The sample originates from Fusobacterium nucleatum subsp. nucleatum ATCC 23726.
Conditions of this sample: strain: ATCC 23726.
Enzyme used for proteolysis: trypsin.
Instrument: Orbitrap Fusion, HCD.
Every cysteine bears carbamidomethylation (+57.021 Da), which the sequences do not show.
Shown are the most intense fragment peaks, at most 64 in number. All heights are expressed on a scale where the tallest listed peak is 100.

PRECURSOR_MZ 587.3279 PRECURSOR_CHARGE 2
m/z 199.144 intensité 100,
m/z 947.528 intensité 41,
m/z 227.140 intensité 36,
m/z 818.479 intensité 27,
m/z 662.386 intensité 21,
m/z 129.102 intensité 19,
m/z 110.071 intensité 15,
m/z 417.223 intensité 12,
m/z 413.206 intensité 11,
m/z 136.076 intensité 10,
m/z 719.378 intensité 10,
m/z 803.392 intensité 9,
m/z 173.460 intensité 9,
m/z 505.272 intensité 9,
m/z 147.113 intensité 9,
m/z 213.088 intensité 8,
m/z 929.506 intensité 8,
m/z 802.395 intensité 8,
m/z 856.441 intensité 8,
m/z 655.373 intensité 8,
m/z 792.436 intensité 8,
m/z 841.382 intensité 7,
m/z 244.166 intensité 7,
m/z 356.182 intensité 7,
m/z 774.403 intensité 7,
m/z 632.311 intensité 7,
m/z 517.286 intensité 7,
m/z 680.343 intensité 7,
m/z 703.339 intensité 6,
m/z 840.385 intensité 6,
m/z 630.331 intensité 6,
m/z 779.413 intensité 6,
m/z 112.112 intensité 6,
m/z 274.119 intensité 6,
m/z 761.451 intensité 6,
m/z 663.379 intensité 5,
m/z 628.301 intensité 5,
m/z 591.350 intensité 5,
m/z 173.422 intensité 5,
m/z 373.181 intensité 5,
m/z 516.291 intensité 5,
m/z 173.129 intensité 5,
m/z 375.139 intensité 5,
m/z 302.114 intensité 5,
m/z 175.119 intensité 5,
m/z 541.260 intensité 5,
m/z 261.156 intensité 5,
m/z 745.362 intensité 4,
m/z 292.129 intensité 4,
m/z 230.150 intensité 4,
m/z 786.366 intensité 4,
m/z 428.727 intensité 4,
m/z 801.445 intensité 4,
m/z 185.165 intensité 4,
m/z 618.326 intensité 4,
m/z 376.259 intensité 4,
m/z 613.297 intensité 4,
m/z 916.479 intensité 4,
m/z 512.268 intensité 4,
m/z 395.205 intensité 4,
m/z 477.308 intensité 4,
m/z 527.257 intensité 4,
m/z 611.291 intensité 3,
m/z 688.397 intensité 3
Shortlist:
* [+26.0157]-SLEGVANTTKK - moderate
Measured neutral mass: 1172.641 Da
Peak labels: y1-H2O (129.10) | y1 (147.11) | a2 (199.14) | b2 (227.14) | TK internal (230.15) | b3 (356.18) | y3 (376.26) | b4 (413.21) | y4 (477.31) | b10-H2O^2 (505.27) | b5 (512.27) | y5 (591.35) | y6 (662.39) | y7 (761.45) | y8-NH3 (801.45) | y8 (818.48) | y9-H2O (929.51) | y9 (947.53)